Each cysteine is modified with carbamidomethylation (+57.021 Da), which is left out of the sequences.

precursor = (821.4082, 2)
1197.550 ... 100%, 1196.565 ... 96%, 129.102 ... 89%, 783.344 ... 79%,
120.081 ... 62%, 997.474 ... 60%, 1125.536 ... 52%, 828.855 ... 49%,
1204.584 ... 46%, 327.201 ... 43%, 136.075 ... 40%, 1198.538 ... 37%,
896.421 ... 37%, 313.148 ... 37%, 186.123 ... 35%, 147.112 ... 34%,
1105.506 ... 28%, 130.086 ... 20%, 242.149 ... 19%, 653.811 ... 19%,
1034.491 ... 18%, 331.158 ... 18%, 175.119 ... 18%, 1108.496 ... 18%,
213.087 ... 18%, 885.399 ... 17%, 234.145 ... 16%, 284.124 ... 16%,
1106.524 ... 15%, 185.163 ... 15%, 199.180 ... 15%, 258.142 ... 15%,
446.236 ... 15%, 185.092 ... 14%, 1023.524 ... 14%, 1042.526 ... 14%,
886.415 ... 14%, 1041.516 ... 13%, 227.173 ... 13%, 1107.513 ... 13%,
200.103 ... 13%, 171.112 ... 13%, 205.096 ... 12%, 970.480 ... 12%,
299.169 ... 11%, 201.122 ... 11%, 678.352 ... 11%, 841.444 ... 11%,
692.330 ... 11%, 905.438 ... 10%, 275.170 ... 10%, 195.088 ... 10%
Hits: {"FGIQAQTISCNFQK": 0.99}
Mods: only the fixed ones | Theoretical neutral mass: 1640.7981 Da | Precursor mass error: +2.3 ppm | Explained intensity: 47% | Bond coverage: 9 of 13 | Source protein: Proteasome subunit beta (100116439, A0A7M7G0S6) | Species: Nasonia vitripennis | Observed mass: 1640.802 Da
Interpreted peaks:
1196.565,y10
129.102,y1-H2O
783.344,y6
120.081,imm(F)
997.474,y8
1125.536,y9
896.421,y7
147.112,y1
130.086,y1-NH3
653.811,y11-H2O 2+
1108.496,y9-NH3
1106.524,b10
258.142,y2-NH3
446.236,b4
1107.513,y9-H2O
205.096,b2
299.169,internal-GIQ
841.444,b8-H2O
275.170,y2

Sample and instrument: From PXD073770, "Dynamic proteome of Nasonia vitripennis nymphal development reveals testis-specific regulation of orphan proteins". Species: Nasonia vitripennis. Proteins were proteolysed with trypsin. MS instrument: Q Exactive HF.